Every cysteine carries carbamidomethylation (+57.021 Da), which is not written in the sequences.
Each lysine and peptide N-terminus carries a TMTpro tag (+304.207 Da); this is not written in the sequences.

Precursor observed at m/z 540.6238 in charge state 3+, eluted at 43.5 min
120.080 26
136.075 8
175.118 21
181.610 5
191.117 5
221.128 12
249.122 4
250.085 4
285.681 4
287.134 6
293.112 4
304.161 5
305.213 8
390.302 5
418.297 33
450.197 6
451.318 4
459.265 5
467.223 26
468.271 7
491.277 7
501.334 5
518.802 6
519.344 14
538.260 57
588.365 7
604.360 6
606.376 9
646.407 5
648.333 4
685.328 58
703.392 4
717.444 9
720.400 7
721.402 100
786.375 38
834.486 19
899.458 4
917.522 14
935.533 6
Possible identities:
#1 LTSDLTFAYER (prob. 99%)
Modifications: only the fixed ones; Chemical formula: C67[13C]7H115N15[15N]2O23; Monoisotopic mass: 1618.8527 Da; Protein match: Beta-hexosaminidase subunit alpha (HEXA, P06865); Residues: 489-499; Protein's organism: Homo sapiens
Ion assignments: 721.40 is b_4, 685.33 is y_5, 538.26 is y_4, 786.38 is y_6, 418.30 is b_1, 120.08 is immonium F, 467.22 is y_3, 175.12 is y_1, 834.49 is b_5, 917.52 is b_6-H2O, 519.34 is b_2, 221.13 is int(TF-CO), 606.38 is b_3, 136.08 is immonium Y, 305.21 is intact tag, 588.37 is b_3-H2O, 287.13 is y_2-NH3, 450.20 is y_3-NH3, 935.53 is b_6, 304.16 is y_2, 390.30 is a_1, 501.33 is b_2-H2O, 703.39 is b_4-H2O, 293.11 is int(YE), 249.12 is int(TF), 899.46 is y_7

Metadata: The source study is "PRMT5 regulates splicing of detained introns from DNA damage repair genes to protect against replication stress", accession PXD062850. The material is from Homo sapiens. Experimental condition: material: Merkel cell carcinoma cells. Digestion of the proteins employed trypsin. Peptides were fragmented with HCD and the spectra were recorded on Orbitrap Eclipse.